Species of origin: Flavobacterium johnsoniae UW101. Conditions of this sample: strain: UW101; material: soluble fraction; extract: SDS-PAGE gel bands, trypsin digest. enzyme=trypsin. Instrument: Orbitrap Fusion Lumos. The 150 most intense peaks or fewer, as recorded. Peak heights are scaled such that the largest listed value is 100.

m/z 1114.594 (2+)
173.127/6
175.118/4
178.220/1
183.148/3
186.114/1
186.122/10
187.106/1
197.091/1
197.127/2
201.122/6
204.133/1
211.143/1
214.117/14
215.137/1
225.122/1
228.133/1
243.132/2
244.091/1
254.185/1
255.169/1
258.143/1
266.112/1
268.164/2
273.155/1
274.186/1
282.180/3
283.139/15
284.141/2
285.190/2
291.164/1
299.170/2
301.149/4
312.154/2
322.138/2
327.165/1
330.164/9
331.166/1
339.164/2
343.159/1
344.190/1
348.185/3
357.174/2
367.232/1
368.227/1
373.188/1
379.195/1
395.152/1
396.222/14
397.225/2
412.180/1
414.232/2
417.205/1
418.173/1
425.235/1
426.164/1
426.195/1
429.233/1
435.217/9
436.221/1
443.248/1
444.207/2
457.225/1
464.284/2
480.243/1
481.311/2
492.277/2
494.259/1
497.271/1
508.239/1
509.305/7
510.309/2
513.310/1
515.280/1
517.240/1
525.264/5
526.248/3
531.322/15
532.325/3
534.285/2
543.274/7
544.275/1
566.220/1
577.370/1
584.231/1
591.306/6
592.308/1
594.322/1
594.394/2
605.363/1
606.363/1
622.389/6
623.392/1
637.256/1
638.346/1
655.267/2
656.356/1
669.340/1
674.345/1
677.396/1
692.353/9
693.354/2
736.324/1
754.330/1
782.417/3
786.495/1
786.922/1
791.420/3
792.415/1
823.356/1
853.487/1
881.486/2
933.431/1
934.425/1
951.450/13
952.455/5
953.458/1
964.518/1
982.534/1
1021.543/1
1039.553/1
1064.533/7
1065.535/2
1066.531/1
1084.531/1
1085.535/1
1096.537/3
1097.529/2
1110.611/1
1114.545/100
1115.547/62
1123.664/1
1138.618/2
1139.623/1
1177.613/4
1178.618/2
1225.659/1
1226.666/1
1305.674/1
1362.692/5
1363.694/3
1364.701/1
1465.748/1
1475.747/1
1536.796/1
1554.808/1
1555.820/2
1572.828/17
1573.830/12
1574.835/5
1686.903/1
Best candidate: NVSIEIPLGQLIC(cam)VTGVSGSGK [0.99]
Molecular formula: C96H166N26O32S
Share of listed intensity explained: 48%
Measured neutral mass: 2227.173 Da
Residues whose order the peaks leave open: N1-V2, P7-L8, G21-K22
Peak annotations:
* 173.127 = internal SI-CO
* 183.148 = internal IP-CO
* 186.122 = a(2)
* 187.106 = y(2)-NH3
* 197.091 = b(2)-NH3
* 201.122 = internal SI
* 204.133 = y(2)
* 211.143 = internal IP
* 214.117 = b(2)
* 215.137 = internal IE-CO
* 225.122 = internal IE-H2O
* 243.132 = internal IE
* 258.143 = internal VTG
* 268.164 = internal PLG
* 273.155 = a(3)
* 283.139 = b(3)-H2O
* 284.141 = b(3)-H2O 13C
* 291.164 = y(3)
* 299.170 = internal LGQ
* 301.149 = b(3)
* 312.154 = internal SIE-H2O
* 330.164 = internal SIE
* 331.166 = internal SIE 13C
* 348.185 = y(4)
* 373.188 = internal IC(cam)V
* 396.222 = b(4)-H2O
* 397.225 = b(4)-H2O 13C
* 414.232 = b(4)
* 417.205 = y(5)-H2O
* 418.173 = internal C(cam)VTG
* 429.233 = internal VSIE
* 435.217 = y(5)
* 436.221 = y(5) 13C
* 443.248 = internal SIEI
* 509.305 = internal PLGQL
* 510.309 = internal PLGQL 13C
* 515.280 = a(5)
* 525.264 = b(5)-H2O
* 526.248 = b(5)-NH3
* 534.285 = y(6)
* 543.274 = b(5)
* 544.275 = b(5) 13C
* 591.306 = y(7)
* 592.308 = y(7) 13C
* 622.389 = internal PLGQLI
* 623.392 = internal PLGQLI 13C
* 638.346 = b(6)-H2O
* 656.356 = b(6)
* 674.345 = y(8)-H2O
* 692.353 = y(8)
* 693.354 = y(8) 13C
* 786.922 = y(16)^2
* 791.420 = y(9)
* 933.431 = y(10)-H2O
* 951.450 = y(10)
* 952.455 = y(10) 13C
* 953.458 = y(10) 13C2
* 964.518 = y(19)^2
* 1064.533 = y(11)
* 1065.535 = y(11) 13C
* 1066.531 = y(11) 13C2
* 1177.613 = y(12)
* 1178.618 = y(12) 13C
* 1305.674 = y(13)
* 1362.692 = y(14)
* 1363.694 = y(14) 13C
* 1364.701 = y(14) 13C2
* 1554.808 = y(16)-H2O
* 1572.828 = y(16)
* 1573.830 = y(16) 13C
* 1574.835 = y(16) 13C2